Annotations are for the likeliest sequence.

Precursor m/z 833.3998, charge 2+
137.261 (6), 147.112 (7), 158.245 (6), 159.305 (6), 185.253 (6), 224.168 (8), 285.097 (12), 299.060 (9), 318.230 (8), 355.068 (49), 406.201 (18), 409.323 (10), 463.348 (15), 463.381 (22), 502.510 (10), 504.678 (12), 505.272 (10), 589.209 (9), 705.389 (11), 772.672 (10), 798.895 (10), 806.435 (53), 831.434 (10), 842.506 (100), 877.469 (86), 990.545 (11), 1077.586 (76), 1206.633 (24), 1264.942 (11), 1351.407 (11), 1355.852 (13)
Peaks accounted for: 406.201: y4+; 505.272: y5+; 589.209: b6+; 705.389: y7+; 806.435: y8+; 877.469: y9+; 990.545: y10+; 1077.586: y11+; 1206.633: y12+
Sequence: AGSDEESLATSIVSSGR (confidence 99%)
Elemental formula: C66H112N20O30; Calculated mass: 1664.7853 Da; Explained intensity: 46%; Stretches of unproven order: A1-E5, S11-I12, S14-R17

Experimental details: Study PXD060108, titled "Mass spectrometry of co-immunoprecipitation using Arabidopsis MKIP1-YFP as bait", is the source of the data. This sample is of Arabidopsis thaliana origin. Recorded for this sample: strain: Col-0; extract: anti-YFP co-immunoprecipitate. Digest: trypsin. MS used: Q Exactive. These are deconvoluted peaks, so an ion of higher charge, the precursor included, can appear at its 1+ m/z.